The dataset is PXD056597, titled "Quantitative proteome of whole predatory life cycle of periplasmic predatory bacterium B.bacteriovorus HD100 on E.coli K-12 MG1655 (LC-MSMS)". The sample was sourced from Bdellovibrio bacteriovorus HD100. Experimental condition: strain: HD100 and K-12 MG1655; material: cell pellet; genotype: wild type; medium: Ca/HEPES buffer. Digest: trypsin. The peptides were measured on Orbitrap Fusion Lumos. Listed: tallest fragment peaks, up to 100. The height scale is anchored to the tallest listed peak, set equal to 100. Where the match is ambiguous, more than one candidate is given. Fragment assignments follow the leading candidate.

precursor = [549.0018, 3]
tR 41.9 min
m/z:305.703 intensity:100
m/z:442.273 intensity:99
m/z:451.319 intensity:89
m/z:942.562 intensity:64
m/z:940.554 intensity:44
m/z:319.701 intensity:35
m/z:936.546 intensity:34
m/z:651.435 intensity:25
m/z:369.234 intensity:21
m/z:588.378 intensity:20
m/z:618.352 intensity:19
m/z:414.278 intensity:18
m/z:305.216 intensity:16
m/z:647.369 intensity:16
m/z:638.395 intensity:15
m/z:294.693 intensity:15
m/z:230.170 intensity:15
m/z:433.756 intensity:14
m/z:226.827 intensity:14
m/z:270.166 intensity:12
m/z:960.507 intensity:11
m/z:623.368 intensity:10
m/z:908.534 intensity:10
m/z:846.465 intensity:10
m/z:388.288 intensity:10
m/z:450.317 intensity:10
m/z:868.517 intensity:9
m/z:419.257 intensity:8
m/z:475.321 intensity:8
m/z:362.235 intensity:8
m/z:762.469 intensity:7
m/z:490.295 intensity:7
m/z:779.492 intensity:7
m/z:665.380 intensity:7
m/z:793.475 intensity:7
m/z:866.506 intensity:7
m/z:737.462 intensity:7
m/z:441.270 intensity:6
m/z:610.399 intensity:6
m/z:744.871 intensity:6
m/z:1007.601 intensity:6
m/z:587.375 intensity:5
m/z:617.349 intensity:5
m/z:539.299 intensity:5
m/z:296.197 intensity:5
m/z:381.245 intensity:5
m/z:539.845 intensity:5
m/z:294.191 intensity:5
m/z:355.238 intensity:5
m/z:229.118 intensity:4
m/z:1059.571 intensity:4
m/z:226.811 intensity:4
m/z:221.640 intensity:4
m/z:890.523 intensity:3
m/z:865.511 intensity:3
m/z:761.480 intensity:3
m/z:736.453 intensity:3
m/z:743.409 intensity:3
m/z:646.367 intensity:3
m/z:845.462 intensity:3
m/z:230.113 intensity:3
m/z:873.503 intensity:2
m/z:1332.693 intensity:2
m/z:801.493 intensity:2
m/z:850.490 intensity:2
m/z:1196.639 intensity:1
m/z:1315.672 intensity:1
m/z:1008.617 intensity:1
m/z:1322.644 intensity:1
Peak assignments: {"y1 +K[+304.2071]": 451.319, "y3 +TV": 651.435, "y4 +Q": 779.492, "y5 +E": 908.534, "y6 +V": 1007.601, "b1 +[+304.2071]-H": 442.273, "b1++": 221.640, "b2++ +P": 270.166, "b3 +V": 638.395, "b3++": 319.701, "b4 +V": 737.462, "b4++": 369.234, "b5 +E": 866.506, "b5++": 433.756, "y4-H2O": 761.480, "y4-NH3": 762.469, "y4-H2O++": 381.245, "y5-H2O": 890.523, "b7-H2O++": 539.299, "a1": 414.278, "a3": 610.399, "int(VE)": 229.118, "int(QT)": 230.113, "int(PVV)": 296.197, "cleaved tag": 305.216}
Proposed peptide: [+304.2071]-HPVVEQTVK[+304.2071], 99%
Mods: a TMTpro tag on the N-terminus and a TMTpro tag on K9
Molecular formula: C62[13C]14H127N15[15N]4O20
Matched intensity: 45%
Bond coverage: 7 of 8
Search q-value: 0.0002
Source protein: DNA mismatch repair protein MutS (mutS, Q6MLQ3)
Neutral mass: 1643.984 Da
Order not fixed by the main ion series: T7-V8
Probable second peptide in the scan: [+304.2071]-NAQLDNVHK[+304.2071] (3+, m/z 549.65): b2 490.295, y2 588.378, b3 618.352, y4 801.493, b5 846.465, b6 960.507, b7 1059.571, b8 1196.639